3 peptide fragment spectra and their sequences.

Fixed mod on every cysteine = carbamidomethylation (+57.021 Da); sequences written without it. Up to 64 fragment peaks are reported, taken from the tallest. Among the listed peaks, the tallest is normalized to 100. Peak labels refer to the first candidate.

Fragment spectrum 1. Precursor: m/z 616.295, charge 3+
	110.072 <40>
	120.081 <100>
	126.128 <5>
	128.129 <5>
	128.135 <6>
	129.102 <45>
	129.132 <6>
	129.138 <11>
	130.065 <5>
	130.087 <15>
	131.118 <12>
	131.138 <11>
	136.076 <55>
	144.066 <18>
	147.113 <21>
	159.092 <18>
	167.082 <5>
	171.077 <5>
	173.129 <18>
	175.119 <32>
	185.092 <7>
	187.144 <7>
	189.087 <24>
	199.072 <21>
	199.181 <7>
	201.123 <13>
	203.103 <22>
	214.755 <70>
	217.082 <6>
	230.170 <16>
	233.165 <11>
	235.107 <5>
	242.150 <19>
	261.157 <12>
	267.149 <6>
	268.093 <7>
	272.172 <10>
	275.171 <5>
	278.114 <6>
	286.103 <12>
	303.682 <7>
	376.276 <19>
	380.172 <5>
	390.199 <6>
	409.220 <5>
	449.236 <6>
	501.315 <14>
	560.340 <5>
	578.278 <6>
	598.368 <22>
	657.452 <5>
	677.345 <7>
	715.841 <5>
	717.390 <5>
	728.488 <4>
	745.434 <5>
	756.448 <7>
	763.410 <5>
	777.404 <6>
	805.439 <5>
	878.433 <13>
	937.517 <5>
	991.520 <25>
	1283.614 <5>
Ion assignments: 120.081 -> Imm-F; 129.102 -> y1-H2O; 130.087 -> y1-NH3; 147.113 -> y1; 189.087 -> a2; 199.072 -> b2-H2O; 217.082 -> b2; 261.157 -> y2; 286.103 -> b3-H2O; 449.236 -> y4; 578.278 -> y5; 677.345 -> y6; 715.841 -> y12^2; 805.439 -> y7; 1283.614 -> y11
Candidates, best first:
#1 DTSLFSDEFKVETSNK [99%]

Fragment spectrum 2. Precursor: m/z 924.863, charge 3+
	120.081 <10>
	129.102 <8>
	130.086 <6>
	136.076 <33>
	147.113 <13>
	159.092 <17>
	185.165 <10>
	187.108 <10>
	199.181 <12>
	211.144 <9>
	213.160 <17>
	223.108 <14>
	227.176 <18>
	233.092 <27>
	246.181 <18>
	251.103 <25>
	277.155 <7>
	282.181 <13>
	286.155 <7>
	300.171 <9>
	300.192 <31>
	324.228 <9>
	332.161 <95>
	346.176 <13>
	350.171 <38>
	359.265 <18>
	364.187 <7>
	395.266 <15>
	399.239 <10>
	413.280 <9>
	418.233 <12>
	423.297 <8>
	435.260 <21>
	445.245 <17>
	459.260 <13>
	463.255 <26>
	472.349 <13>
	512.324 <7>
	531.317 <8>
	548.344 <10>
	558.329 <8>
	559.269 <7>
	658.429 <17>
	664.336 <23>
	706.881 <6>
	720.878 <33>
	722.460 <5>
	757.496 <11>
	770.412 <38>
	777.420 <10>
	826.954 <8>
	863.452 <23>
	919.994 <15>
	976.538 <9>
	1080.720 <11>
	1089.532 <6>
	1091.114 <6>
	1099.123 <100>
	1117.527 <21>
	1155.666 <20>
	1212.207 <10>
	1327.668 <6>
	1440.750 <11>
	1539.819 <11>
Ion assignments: 129.102 -> y1-H2O; 130.086 -> y1-NH3; 136.076 -> Imm-Y; 147.113 -> y1; 159.092 -> Imm-W; 185.165 -> internal VL-CO; 187.108 -> internal SV; 199.181 -> internal LL-CO; 211.144 -> internal LP; 213.160 -> internal VL; 223.108 -> a2; 227.176 -> internal LL; 233.092 -> b2-H2O; 246.181 -> y2; 251.103 -> b2; 282.181 -> internal SVL-H2O; 286.155 -> internal VW; 300.171 -> internal WL; 300.192 -> internal SVL; 324.228 -> internal LLP; 332.161 -> b3-H2O; 350.171 -> b3; 359.265 -> y3; 399.239 -> internal IVW; 423.297 -> internal VLLP; 435.260 -> a4; 445.245 -> b4-H2O; 463.255 -> b4; 472.349 -> y4; 512.324 -> internal LIVW; 558.329 -> b5-H2O; 658.429 -> y5; 722.460 -> internal PLIVWL; 757.496 -> y6; 1080.720 -> y9; 1099.123 -> y18^2; 1155.666 -> y19^2; 1212.207 -> y20^2
Candidates, best first:
#1 YSVLLPTYNERENLPLIVWLLVK [99%]

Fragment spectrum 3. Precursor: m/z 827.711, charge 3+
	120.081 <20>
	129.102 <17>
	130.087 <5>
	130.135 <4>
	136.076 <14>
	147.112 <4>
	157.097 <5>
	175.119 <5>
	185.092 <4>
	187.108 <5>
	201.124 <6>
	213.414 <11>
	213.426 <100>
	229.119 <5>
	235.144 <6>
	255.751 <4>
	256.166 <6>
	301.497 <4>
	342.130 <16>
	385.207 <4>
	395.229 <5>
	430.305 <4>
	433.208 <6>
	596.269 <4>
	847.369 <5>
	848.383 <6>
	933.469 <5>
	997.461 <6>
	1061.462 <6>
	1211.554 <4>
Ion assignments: 120.081 -> Imm-F; 129.102 -> a2; 130.087 -> y1-NH3; 136.076 -> Imm-Y; 147.112 -> y1; 157.097 -> b2; 256.166 -> b3; 342.130 -> internal DPE; 385.207 -> b4; 395.229 -> y3; 433.208 -> internal FGLD; 847.369 -> y7; 997.461 -> y9-CH4SO; 1061.462 -> y9; 1211.554 -> y11-CH4SO
Candidates, best first:
#1 GVVEYFGLDPEDVDVM(+15.99)M(+15.99)GTFTK [90%]

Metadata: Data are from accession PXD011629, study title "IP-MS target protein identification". Proteins were cut into peptides with trypsin. The data were collected using HCD fragmentation.